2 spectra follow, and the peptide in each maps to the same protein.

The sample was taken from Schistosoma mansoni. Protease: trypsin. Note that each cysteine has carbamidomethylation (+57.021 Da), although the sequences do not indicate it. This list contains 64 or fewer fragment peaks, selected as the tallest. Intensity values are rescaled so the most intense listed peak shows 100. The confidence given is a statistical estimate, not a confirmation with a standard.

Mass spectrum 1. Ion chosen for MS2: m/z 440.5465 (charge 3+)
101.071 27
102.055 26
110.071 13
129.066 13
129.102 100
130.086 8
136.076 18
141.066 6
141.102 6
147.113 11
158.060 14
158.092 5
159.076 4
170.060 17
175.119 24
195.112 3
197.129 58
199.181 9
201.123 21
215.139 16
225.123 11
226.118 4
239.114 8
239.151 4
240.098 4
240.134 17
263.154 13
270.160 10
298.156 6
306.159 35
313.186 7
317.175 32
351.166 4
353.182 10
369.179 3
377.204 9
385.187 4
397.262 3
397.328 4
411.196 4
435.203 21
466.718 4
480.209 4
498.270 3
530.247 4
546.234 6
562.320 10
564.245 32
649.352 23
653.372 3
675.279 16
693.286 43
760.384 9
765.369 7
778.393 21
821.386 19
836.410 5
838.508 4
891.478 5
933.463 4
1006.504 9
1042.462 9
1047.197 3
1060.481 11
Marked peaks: 101.071 [Imm-Q] | 102.055 [a1] | 158.092 [y1-17] | 175.119 [y1] | 215.139 [a2] | 225.123 [b2-18] | 306.159 [y2] | 353.182 [b3-18] | 411.196 [y6(2+)] | 435.203 [y3] | 530.247 [y8-18(2+)] | 546.234 [y4-18] | 564.245 [y4] | 675.279 [y5-18] | 693.286 [y5] | 821.386 [y6] | 1060.481 [y8-17]
Plausible peptides:
  ELQQKEEEMR: 99%
Probable co-eluting peptide: WKDIESGKTEK, charge 3, m/z 440.90; its peaks: 147.113 [y1] | 377.204 [y3] | 562.320 [y5] | 649.352 [y6] | 778.393 [y7] | 891.478 [y8] | 1006.504 [y9]

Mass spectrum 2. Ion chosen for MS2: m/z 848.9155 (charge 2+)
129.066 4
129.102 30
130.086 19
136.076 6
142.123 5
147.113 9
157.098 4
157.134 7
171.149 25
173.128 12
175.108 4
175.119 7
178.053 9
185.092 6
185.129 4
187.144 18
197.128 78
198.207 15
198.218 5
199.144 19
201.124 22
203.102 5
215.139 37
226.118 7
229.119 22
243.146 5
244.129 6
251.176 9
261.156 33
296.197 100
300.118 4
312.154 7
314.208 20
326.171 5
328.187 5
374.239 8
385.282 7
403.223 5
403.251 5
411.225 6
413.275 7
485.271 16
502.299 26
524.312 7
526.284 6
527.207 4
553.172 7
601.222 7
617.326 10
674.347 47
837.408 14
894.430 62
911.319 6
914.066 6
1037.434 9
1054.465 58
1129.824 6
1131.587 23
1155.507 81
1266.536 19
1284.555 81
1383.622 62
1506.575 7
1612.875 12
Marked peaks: 129.102 [y1-18] | 130.086 [y1-17] | 136.076 [Imm-Y] | 147.113 [y1] | 171.149 [internal VV-28] | 173.128 [internal TV-28] | 187.144 [a2] | 197.128 [b2-18] | 199.144 [internal VV] | 201.124 [internal TV] | 215.139 [b2] | 229.119 [internal VE] | 243.146 [y2-18] | 244.129 [y2-17] | 261.156 [y2] | 296.197 [b3-18] | 314.208 [b3] | 328.187 [internal VVE] | 374.239 [y3] | 385.282 [a4] | 413.275 [b4] | 485.271 [y4-17] | 502.299 [y4] | 524.312 [b5-18] | 617.326 [y5] | 674.347 [y6] | 837.408 [y7] | 894.430 [y8] | 1037.434 [y9-17] | 1054.465 [y9] | 1155.507 [y10] | 1266.536 [y11-18] | 1284.555 [y11] | 1383.622 [y12]
Plausible peptides:
  LTVVETCGYGDQINK: 99%

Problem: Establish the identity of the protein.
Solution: Septin-10 (SEPT10, A0A3Q0KDV9).

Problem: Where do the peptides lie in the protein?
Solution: LTVVETCGYGDQINK (96-110), ELQQKEEEMR (329-338).

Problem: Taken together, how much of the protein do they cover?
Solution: The sequence coverage is 25 of 412 residues, equal to 6%.